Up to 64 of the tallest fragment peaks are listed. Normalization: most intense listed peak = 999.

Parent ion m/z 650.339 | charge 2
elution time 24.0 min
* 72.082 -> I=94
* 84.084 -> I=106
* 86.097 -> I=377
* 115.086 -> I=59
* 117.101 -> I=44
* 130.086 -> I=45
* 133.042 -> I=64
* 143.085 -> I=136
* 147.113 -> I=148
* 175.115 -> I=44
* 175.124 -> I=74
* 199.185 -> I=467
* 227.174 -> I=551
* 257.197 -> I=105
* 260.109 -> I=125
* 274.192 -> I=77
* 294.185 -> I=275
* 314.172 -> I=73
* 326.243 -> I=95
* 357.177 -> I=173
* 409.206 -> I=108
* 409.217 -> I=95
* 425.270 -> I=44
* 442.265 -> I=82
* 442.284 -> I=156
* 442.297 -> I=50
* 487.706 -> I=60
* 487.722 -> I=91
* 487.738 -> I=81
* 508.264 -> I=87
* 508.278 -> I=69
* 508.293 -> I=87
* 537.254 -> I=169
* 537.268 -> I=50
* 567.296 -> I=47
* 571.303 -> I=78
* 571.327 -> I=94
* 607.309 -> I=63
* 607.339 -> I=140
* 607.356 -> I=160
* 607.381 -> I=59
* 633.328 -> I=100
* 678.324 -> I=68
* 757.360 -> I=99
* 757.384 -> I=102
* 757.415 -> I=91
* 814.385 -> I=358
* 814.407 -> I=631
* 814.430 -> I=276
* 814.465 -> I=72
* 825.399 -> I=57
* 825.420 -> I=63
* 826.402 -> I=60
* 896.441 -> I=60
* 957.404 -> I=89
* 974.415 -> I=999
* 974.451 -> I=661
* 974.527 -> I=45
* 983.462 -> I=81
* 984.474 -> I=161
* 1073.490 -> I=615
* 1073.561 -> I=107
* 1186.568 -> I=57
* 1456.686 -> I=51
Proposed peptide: LLVC[+57.0215]GGEEGPLR
Est. probability: 99%
Modifications: carbamidomethylation on C4; Elemental formula: C55H94N16O18S; Residues whose order the peaks leave open: G6-E7, G9-R12
Fragment matches:
mz,ion
974.451,y9
814.407,y8
1073.490,y10
227.174,b2
86.097,immonium L/I
537.254,y10(2+)
442.284,y4
757.384,y7
326.243,b3
571.327,y5
72.082,immonium V
487.722,y9(2+)
957.404,y9-NH3
133.042,immonium C(cam)
1186.568,y11

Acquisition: Sample source (organism): Streptomyces globisporus. Sample details: material: mycelium; setting: rhizosphere isolate of wild medicinal plants; medium: ISP-4 broth; time: 3 days growth; extract: intracellular proteins, tryptic digest. The proteins were cleaved with trypsin. The mass spectrometer used for acquisition was TripleTOF 5600.